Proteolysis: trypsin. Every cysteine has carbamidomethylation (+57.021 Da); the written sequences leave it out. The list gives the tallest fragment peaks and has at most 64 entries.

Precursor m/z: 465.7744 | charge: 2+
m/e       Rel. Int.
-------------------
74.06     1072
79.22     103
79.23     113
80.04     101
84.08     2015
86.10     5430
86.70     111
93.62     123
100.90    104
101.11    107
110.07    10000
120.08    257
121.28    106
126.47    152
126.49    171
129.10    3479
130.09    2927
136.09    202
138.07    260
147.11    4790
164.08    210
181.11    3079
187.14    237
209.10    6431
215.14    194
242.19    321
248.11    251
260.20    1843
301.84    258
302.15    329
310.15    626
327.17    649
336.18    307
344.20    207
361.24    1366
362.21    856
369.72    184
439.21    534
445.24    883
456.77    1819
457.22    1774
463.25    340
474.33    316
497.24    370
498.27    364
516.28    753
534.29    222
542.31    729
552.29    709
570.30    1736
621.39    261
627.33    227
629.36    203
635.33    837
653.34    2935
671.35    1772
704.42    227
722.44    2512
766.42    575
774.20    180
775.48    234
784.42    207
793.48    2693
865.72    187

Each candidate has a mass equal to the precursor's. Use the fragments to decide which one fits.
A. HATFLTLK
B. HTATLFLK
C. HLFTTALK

A, i.e. HATFLTLK.

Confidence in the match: secure
Annotated peaks: imm. T 74.06 | imm. K-17 84.08 | imm. L/I 86.10 | imm. K 101.11 | imm. H 110.07 | imm. F 120.08 | y1-18 129.10 | y1-17 130.09 | y1 147.11 | a2 181.11 | internal-LT-28 187.14 | b2 209.10 | internal-LT 215.14 | y2-18 242.19 | y2 260.20 | b3 310.15 | b6-18^2 327.17 | b6^2 336.18 | internal-TFL-18 344.20 | y3 361.24 | internal-TFL 362.21 | b4-18 439.21 | precursor-18^2 456.77 | b4 457.22 | internal-TFLT 463.25 | y4 474.33 | a5 542.31 | b5-18 552.29 | b5 570.30 | y5 621.39 | b6-18 653.34 | b6 671.35 | y6 722.44 | b7-18 766.42 | y7-18 775.48 | y7 793.48